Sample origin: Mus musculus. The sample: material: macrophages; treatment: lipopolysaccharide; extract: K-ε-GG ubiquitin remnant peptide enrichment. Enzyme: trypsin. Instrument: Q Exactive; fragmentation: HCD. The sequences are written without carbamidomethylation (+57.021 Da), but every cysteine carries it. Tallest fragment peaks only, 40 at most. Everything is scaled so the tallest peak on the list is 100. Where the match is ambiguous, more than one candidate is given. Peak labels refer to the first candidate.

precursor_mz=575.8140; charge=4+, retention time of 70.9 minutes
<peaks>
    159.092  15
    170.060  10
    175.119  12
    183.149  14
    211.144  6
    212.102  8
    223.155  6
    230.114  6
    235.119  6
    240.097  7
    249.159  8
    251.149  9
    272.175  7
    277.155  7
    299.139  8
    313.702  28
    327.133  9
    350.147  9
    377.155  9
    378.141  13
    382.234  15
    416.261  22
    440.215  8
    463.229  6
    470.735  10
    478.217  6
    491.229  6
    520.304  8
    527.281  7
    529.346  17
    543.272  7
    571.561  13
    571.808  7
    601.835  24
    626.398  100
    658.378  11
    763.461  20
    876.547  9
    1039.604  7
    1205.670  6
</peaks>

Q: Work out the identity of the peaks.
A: {"Imm-W": 159.092, "y(1)": 175.119, "int PI-CO": 183.149, "int PI": 211.144, "int HL-CO": 223.155, "a(2)": 230.114, "int HP": 235.119, "b(2)-H2O": 240.097, "int LY-CO": 249.159, "int HL": 251.149, "int LY": 277.155, "int YY-CO": 299.139, "y(5)++": 313.702, "int YY": 327.133, "int YW": 350.147, "b(3)-H2O": 377.155, "b(3)-NH3": 378.141, "y(6)++": 382.234, "y(3)": 416.261, "int LYY": 440.215, "b(4)-NH3": 491.229, "y(8)++": 520.304, "y(4)": 529.346, "p-NH3++++": 571.561, "p-NH3++++ M+1": 571.808, "y(9)++": 601.835, "y(5)": 626.398, "y(10)++": 658.378, "y(6)": 763.461, "y(7)": 876.547, "y(8)": 1039.604}

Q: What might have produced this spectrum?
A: QEHLKYWLYYLHPILQR (confidence 99%)

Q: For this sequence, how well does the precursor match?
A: +0.1 ppm, based on a calculated m/z of 575.8139.